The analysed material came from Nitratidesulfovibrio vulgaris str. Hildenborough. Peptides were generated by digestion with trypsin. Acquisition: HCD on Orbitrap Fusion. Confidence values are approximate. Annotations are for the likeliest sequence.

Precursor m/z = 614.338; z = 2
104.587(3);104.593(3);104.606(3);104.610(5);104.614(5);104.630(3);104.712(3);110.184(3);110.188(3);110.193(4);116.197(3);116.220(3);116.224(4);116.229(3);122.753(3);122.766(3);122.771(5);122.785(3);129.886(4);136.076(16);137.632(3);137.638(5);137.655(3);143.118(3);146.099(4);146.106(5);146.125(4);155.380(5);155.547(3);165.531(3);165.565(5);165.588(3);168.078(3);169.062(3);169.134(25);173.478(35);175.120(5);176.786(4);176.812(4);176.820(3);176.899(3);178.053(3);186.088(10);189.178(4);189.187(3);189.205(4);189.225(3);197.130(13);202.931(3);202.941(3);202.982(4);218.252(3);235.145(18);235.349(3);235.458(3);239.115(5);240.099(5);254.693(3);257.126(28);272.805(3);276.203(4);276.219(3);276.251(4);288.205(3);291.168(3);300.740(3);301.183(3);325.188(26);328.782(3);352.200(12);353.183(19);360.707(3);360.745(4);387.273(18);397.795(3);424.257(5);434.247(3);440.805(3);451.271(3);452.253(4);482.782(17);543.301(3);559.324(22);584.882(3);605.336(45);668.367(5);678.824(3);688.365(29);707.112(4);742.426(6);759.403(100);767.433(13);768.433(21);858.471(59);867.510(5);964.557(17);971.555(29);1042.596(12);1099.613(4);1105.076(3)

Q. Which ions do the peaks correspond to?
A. 175.120 (y1); 288.205 (y2); 387.273 (y3); 559.324 (y5); 688.365 (y6); 759.403 (y7); 858.471 (y8); 971.555 (y9); 1042.596 (y10); 1099.613 (y11); 186.088 (b2); 257.126 (b3); 168.078 (b2-18); 169.062 (b2-17); 239.115 (b3-18); 240.099 (b3-17); 352.200 (b4-18); 353.183 (b4-17); 451.271 (b5-18); 452.253 (b5-17); 605.336 (precursor-18(2+))

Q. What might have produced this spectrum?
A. QGALVAEGDVLR
Reliability: 0.99

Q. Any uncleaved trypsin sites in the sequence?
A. None were missed.

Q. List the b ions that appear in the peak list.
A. b2 and b3.

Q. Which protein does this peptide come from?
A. Selenocysteine-specific elongation factor (selB, Q72ER9), residues 495 to 506.

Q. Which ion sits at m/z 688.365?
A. m/z 688.365: y6, the last 6 residues (EGDVLR), charge 1+.